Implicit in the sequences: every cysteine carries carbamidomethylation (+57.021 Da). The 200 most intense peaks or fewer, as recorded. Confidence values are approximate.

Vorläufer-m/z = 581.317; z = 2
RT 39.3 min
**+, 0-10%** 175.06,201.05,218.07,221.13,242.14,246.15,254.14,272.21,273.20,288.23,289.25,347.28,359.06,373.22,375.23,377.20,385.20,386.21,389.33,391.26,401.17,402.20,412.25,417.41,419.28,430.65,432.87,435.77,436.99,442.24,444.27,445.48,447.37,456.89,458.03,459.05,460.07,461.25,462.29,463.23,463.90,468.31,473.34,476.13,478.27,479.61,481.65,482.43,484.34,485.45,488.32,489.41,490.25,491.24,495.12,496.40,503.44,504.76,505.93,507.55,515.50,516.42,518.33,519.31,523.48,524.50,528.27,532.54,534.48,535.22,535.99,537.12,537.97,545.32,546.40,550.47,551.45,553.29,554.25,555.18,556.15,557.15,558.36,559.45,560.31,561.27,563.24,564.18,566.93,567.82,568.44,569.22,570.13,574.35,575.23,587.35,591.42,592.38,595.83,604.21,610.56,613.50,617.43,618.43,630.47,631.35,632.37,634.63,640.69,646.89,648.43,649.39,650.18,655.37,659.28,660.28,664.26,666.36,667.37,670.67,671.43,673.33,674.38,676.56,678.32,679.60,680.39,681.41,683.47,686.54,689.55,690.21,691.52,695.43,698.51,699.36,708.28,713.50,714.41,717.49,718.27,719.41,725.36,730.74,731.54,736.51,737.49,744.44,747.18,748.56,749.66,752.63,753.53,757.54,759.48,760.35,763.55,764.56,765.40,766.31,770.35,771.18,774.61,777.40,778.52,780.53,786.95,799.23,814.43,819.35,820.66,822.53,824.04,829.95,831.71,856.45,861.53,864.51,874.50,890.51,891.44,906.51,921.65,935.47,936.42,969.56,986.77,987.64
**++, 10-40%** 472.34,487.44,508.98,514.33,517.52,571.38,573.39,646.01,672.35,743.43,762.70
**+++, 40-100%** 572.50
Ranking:
1) LGTFATGPEIR (very strong, 99%)
Mods: none; Molecular formula: C52H84N14O16; Calculated mass: 1160.6190 Da; Explained intensity: 39%; Bond coverage: 6 of 10; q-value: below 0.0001; Taxon: Cutibacterium granulosum
Ions assigned: y2 +IR = 288.23; y4 +PE = 514.33; y5 +G = 571.38; y6 +T = 672.35; y7 +A = 743.43; y8 +F = 890.51; b3 +LGT = 272.21; b4 +F = 419.28; b5 +A = 490.25; b6 +T = 591.42; b7 +G = 648.43; b9 +PE = 874.50; y5-18 = 553.29; y9-18^2 = 487.44; b3-18 = 254.14; b5-18 = 472.34; b10-18 = 969.56; a4 = 391.26; a6 = 563.24; p-18^2 = 572.50; b5-18 iso1 = 473.34; b5 iso1 = 491.24; y4 iso1 = 515.50; y6 iso1 = 673.33; y7 iso1 = 744.44; y8 iso1 = 891.44

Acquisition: The sample material stems from Cutibacterium granulosum DSM 20700. Proteins were subjected to digestion with trypsin. Precursors were fragmented using CID; instrument: Orbitrap Fusion Lumos. Expect fragment mass errors of up to 0.5 m/z.